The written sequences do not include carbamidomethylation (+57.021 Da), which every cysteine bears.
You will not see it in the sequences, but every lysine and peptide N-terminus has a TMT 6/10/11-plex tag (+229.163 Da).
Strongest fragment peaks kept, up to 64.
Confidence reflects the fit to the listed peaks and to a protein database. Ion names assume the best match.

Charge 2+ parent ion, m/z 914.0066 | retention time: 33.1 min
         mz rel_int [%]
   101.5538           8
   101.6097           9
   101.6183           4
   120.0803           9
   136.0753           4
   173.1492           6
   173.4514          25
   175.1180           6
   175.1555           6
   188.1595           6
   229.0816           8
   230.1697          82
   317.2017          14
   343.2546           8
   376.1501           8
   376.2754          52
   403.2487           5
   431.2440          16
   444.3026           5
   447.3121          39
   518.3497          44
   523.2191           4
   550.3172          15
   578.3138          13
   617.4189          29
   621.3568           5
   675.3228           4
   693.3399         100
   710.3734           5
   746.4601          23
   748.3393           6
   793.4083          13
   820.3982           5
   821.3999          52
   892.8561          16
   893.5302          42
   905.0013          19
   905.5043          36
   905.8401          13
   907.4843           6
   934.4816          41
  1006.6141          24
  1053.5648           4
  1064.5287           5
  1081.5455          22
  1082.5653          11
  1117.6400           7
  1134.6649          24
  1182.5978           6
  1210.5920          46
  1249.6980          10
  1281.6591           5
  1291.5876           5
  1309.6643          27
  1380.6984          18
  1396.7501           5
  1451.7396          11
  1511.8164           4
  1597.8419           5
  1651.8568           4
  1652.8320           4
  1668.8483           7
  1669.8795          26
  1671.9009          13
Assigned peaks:
* 376.2754 = y_1 +K
* 447.3121 = y_2 +A
* 518.3497 = y_3 +A
* 617.4189 = y_4 +V
* 746.4601 = y_5 +E
* 893.5302 = y_6 +F
* 1006.6141 = y_7 +L
* 1134.6649 = y_8 +Q
* 1249.6980 = y_9 +D
* 317.2017 = b_1 +S
* 431.2440 = b_2 +N
* 578.3138 = b_3 +F
* 693.3399 = b_4 +D
* 821.3999 = b_5 +Q
* 934.4816 = b_6 +L
* 1081.5455 = b_7 +F
* 1210.5920 = b_8 +E
* 1309.6643 = b_9 +V
* 1380.6984 = b_10 +A
* 1451.7396 = b_11 +A
* 1117.6400 = y_8-NH3
* 675.3228 = b_4-H2O
* 1064.5287 = b_7-NH3
* 403.2487 = a_2
* 550.3172 = a_3
* 793.4083 = a_5
* 1182.5978 = a_8
* 1281.6591 = a_9
* 905.0013 = precursor-H2O++
* 120.0803 = Imm-F
* 230.1697 = whole tag
* 905.5043 = precursor-H2O++ iso1
Leading candidate: SNFDQLFEVAAK - 0.99
Formula: C78[13C]8H133N17[15N]2O24
Monoisotopic mass: 1825.9980 Da
Precursor error: +0.4 ppm
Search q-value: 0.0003
Protein match: Prefoldin subunit 5 (PFD5, P57742)
Residues: 115-126
Species: Arabidopsis thaliana
Observed mass: 1825.999 Da
Residues whose order the peaks leave open: none

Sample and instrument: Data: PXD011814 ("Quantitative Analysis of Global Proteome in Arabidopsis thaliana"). This sample is of Arabidopsis thaliana origin. Sample conditions: material: seedling. Proteolysis: trypsin. MS/MS on Q Exactive, fragmentation by HCD.